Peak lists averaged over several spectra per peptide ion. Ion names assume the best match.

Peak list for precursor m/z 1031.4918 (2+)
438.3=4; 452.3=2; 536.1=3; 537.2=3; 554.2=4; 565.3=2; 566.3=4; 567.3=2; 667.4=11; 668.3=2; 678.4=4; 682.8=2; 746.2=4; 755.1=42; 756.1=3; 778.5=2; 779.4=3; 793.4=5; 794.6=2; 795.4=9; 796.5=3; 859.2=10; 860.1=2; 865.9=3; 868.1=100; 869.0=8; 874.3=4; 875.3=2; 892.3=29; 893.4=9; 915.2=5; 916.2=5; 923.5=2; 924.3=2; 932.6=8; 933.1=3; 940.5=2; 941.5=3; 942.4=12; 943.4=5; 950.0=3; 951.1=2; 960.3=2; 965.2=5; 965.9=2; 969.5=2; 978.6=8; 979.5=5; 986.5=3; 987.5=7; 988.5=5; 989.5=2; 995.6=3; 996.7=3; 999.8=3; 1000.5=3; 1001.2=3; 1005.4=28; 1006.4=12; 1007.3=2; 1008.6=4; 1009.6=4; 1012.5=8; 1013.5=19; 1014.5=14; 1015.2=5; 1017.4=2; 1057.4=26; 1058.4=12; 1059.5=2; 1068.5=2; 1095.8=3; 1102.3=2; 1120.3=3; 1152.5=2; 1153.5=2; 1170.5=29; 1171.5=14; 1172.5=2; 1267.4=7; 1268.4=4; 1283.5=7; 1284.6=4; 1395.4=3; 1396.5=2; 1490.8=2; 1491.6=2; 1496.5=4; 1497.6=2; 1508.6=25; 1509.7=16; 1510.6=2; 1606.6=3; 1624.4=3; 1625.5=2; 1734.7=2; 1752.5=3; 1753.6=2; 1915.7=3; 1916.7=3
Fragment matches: 438.3 y3; 566.3 y4; 667.4 y5; 795.4 y6; 942.4 y7; 1057.4 y8; 1170.5 y9; 1283.5 y10; 1508.6 y12; 755.1 y12^2+; 868.1 y14^2+; 554.2 b5; 779.4 b7; 892.3 b8; 1005.4 b9; 1120.3 b10; 1267.4 b11; 1496.5 b13; 1915.7 b16; 924.3 y7-H2O; 1152.5 y9-H2O; 536.1 b5-H2O; 874.3 b8-H2O; 987.5 b9-H2O; 1606.6 b14-H2O; 668.3 y5 iso1; 796.5 y6 iso1; 893.4 b8 iso1; 943.4 y7 iso1; 1006.4 b9 iso1; 1058.4 y8 iso1; 1171.5 y9 iso1; 1268.4 b11 iso1; 1284.6 y10 iso1; 1497.6 b13 iso1; 1509.7 y12 iso1; 1916.7 b16 iso1
Peptide: Q(pyro)SEPEPQILDFQTQQYK (prob. 0.99)
Modifications: cyclisation to pyroglutamate on Q1; Elemental formula: C92H136N22O32; Explained intensity: 66%; Protein's organism: Rattus norvegicus

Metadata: Sample species: Rattus norvegicus. Fragmentation: CID. The fragment scans are low resolution (about ±0.5 m/z).